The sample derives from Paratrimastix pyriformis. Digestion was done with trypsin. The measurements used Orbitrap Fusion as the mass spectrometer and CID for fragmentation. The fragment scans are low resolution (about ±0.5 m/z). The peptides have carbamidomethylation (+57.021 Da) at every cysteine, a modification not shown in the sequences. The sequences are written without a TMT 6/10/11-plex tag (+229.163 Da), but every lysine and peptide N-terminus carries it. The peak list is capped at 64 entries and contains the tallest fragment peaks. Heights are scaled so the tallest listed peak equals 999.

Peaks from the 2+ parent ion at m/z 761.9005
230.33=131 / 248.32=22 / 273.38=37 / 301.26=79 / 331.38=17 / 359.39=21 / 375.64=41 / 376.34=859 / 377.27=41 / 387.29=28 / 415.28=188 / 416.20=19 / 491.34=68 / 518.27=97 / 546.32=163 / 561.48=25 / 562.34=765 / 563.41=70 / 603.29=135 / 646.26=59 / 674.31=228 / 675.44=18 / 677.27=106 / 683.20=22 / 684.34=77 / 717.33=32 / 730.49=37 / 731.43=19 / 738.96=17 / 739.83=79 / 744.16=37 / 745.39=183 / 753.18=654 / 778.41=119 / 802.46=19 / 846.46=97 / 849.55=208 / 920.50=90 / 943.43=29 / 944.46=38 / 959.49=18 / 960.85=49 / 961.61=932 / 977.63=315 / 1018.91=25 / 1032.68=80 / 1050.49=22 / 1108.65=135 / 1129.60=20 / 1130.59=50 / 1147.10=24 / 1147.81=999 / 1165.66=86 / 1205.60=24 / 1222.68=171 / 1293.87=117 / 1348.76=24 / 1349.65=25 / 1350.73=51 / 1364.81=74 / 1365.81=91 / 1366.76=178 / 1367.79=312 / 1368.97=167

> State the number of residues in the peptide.
A total of 11 residues.

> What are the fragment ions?
y1 376.34, y2 491.34, y3 562.34, y4 677.27, y5 778.41, y6 849.55, y7 920.50, y8 977.63, y9 1108.65, y10 1222.68, b1 301.26, b2 415.28, b3 546.32, b4 603.29, b5 674.31, b6 745.39, b7 846.46, b8 961.61, b9 1032.68, b10 1147.81, y1-17 359.39, y8-18 959.49, y10-17 1205.60, b8-18 943.43, b8-17 944.46, b10-18 1129.60, b10-17 1130.59, a1 273.38, a2 387.29, a3 518.27, a6 717.33, precursor-18(2+) 753.18, y1+i 377.27, b2+i 416.20, y3+i 563.41, b5+i 675.44

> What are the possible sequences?
ANMGAATDADK
Conf.: very high

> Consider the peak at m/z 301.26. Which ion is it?
The annotation at m/z 301.26 is b1, which stands for the first residue (A), charge 1+.

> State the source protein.
Glutathione S-transferase (PAPYR_4971, A0ABQ8UN82), residues 475 to 485.